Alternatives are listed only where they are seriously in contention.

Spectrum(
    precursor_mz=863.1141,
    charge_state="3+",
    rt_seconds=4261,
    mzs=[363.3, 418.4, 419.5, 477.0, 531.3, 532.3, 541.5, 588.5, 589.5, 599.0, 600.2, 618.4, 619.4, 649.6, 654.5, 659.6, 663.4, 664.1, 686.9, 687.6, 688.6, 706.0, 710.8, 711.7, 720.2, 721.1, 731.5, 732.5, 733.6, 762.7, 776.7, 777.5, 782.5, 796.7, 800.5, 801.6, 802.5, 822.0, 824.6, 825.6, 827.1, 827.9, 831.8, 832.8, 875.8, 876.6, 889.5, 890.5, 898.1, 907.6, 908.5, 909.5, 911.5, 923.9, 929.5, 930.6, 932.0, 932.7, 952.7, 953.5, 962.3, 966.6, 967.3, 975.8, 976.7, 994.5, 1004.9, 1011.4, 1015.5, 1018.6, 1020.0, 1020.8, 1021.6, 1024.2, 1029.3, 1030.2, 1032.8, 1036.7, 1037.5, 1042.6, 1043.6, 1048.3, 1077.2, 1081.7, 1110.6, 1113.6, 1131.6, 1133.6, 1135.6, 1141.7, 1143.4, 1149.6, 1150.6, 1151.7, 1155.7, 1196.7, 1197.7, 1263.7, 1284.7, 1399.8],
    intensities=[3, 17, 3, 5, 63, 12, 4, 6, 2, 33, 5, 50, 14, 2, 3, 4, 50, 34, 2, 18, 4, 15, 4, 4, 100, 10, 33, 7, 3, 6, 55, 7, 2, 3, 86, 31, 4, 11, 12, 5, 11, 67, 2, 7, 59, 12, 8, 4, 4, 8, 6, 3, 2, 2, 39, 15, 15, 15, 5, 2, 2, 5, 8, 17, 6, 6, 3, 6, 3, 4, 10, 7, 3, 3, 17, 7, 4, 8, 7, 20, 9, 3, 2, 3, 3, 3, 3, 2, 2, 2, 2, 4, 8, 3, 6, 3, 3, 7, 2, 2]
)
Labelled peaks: no assignments
Interpretation: unidentified
Observed mass: 2586.320 Da

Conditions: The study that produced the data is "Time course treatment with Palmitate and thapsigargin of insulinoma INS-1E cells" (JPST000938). Sample source (organism): Rattus rattus. Sample details: material: INS-1E insulinoma cells; strain: INS-1E. Digestion: trypsin. Acquired on LTQ Orbitrap Velos with CID. The fragment scans are low resolution (about ±0.5 m/z).